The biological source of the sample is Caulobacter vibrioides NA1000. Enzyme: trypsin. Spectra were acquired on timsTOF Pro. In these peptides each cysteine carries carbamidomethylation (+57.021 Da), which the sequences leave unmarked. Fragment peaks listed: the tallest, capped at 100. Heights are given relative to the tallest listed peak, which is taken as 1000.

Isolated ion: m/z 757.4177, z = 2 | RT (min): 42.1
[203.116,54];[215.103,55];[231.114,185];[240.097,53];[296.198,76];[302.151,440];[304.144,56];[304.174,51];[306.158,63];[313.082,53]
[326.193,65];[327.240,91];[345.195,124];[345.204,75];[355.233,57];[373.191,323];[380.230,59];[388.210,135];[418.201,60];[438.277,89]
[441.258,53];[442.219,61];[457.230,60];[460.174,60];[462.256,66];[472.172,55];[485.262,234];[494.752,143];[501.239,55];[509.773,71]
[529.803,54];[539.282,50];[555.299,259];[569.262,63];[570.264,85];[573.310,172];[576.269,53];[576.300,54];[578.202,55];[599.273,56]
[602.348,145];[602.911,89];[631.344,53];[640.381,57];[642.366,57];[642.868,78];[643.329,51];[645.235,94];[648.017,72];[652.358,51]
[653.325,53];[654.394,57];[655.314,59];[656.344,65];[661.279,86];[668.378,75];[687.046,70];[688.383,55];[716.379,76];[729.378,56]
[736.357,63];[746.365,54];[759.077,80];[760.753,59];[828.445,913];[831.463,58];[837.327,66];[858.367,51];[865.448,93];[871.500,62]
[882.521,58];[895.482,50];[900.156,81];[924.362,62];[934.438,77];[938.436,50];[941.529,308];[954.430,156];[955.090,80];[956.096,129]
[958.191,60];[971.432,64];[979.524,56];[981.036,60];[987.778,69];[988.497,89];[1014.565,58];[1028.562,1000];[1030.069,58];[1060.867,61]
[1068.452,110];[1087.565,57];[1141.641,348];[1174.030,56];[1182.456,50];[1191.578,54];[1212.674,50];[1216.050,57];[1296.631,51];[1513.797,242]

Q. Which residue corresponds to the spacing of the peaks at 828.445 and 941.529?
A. The peaks are 113.084 apart, matching leucine or isoleucine (L/I) with residue mass 113.084.

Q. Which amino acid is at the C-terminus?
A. The residue is lysine (K).

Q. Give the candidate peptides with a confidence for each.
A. MVAAISLPENLDLK
Probability: 99%

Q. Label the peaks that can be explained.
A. b2 = 231.11; b3 = 302.15; a4 = 345.20; int. VAAI = 355.23; b4 = 373.19; y8-H2O++ = 462.26; b6-H2O = 555.30; b6 = 573.31; y5 = 602.35; y12++ = 642.37; y12++ M+1 = 642.87; b7-H2O = 668.38; y7 = 828.45; y8 = 941.53; y9 = 1028.56; y10 = 1141.64; y11 = 1212.67